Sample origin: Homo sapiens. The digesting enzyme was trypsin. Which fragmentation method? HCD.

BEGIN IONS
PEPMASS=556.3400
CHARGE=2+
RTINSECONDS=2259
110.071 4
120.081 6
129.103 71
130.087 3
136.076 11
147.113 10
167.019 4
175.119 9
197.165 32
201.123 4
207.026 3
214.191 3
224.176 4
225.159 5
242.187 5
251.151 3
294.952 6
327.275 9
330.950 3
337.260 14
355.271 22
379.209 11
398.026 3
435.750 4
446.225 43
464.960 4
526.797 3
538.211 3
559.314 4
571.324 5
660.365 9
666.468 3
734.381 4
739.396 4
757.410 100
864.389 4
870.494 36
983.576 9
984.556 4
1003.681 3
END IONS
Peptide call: KIIPTLPSDK
Estimated probability: 99%
Theoretical neutral mass: 1110.6649 Da; Precursor mass error: +0.5 ppm; Observed mass: 1110.665 Da; Order not fixed by the main ion series: P4-T5, P7-D9
Peak identities:
mz,ion
129.103,y1-H2O
130.087,y1-NH3
147.113,y1
214.191,a2
224.176,b2-H2O
225.159,b2-NH3
242.187,b2
327.275,a3
337.260,b3-H2O
355.271,b3
379.209,y7++
435.750,y8++
446.225,y4
559.314,y5
739.396,y7-H2O
757.410,y7
870.494,y8
983.576,y9